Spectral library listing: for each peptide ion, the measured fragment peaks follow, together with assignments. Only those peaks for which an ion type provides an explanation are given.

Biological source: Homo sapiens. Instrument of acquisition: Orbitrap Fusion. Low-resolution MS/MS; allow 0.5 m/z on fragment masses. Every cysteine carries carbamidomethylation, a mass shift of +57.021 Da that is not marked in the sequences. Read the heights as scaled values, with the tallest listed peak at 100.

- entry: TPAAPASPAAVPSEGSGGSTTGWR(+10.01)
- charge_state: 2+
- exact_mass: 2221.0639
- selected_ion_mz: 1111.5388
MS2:
185.10 = 5 "y1"
199.06 = 7 "b2"
252.09 = 5 "b3-H2O"
270.07 = 21 "b3"
313.16 = 9 "a4"
323.12 = 7 "b4-H2O"
341.14 = 20 "b4"
509.27 = 4 "b6"
578.25 = 5 "b7-H2O"
596.23 = 7 "b7"
918.44 = 5 "y9"
934.48 = 6 "b11"
935.43 = 4 "b11 isotope"
941.58 = 9 "y20++"
975.37 = 8 "y10"
1102.63 = 6 "precursor-H2O++"
1104.39 = 4 "y11"
1270.49 = 5 "y13-H2O"
1287.58 = 6 "b15-NH3"
1288.50 = 100 "y13"
1289.53 = 43 "y13 isotope"
1387.54 = 12 "y14"
1388.60 = 9 "y14 isotope"
1458.58 = 8 "y15"
1459.54 = 5 "y15 isotope"
1626.65 = 37 "y17"
1627.64 = 25 "y17 isotope"
1713.70 = 9 "y18"
1714.70 = 5 "y18 isotope"
1881.69 = 19 "y20"
1882.74 = 20 "y20 isotope"
//
P(correct): 0.99

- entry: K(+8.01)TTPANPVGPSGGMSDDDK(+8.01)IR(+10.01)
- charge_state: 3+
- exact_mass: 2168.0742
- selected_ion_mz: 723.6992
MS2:
185.15 = 71 "y1"
434.11 = 53 "y3"
549.21 = 36 "y4"
556.16 = 25 "y10++"
621.32 = 100 "b6"
622.40 = 29 "b6 isotope"
648.42 = 44 "y12++"
664.36 = 32 "y5"
676.91 = 57 "y13++"
775.37 = 29 "y15++"
779.35 = 31 "y6"
817.45 = 29 "b8"
857.46 = 27 "b9-NH3"
866.40 = 73 "y7"
874.39 = 51 "b9"
906.99 = 25 "y18-H2O++"
1111.44 = 57 "y10"
1112.46 = 25 "y10 isotope"
1198.43 = 31 "y11"
1295.47 = 31 "y12"
1352.49 = 73 "y13"
1353.52 = 66 "y13 isotope"
//
P(correct): 0.99

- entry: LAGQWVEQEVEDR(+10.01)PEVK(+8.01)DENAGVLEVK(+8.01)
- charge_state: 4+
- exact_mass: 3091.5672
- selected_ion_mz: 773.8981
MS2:
157.06 = 53 "a2"
158.99 = 52 "W immonium"
185.10 = 76 "b2"
254.16 = 44 "y2"
370.19 = 22 "b4"
496.30 = 25 "y4"
652.38 = 28 "y6"
813.48 = 28 "y21+++"
846.70 = 29 "y22+++ or y15-NH3++"
908.55 = 21 "y23+++"
912.57 = 27 "y16++ or b8"
966.44 = 18 "y9"
977.03 = 55 "y17++"
1026.38 = 27 "y18++"
1081.57 = 26 "y10"
1146.28 = 20 "y20-H2O++"
1155.28 = 80 "y20++"
1219.81 = 100 "y21++"
1269.26 = 51 "y22++"
//
P(correct): 0.99